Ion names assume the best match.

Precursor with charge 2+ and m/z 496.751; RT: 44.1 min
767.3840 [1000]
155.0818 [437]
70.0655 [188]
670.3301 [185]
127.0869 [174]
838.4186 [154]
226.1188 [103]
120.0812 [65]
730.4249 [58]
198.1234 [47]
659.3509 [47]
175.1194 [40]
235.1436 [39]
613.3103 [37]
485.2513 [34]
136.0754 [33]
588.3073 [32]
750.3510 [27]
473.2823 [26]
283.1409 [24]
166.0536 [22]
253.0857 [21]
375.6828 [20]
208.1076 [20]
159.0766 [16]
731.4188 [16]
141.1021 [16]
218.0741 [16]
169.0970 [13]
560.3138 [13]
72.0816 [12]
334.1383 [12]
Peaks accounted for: y1 +R 175.1194; y3 +FY 485.2513; y4 +Q 613.3103; y5 +G 670.3301; y6 +P 767.3840; y7 +A 838.4186; b2 +GP 155.0818; b3 +A 226.1188; y6-NH3 750.3510; y6-NH3^2 375.6828; b3-H2O 208.1076; a2 127.0869; a3 198.1234; internal-PA-CO 141.1021; internal-PA 169.0970; internal-PGQ 283.1409; imm. P 70.0655; imm. F 120.0812; imm. Y 136.0754
Candidates:
#1 GPAPGQFYR - almost certain
Formula: C46H65N13O12
Monoisotopic mass: 991.4876 Da
Intensity explained: 89%
Cleavages seen: 6 of 8
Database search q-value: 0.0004
Observed mass: 991.487 Da
Residues the ladder does not order: G1-P2, F7-Y8

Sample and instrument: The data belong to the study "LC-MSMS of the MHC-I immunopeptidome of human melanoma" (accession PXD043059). The sample comes from Homo sapiens. Sample details: extract: MHC class I immunoprecipitated peptides. No digest: the peptides were measured without adding a protease. Instrument: orbitrap.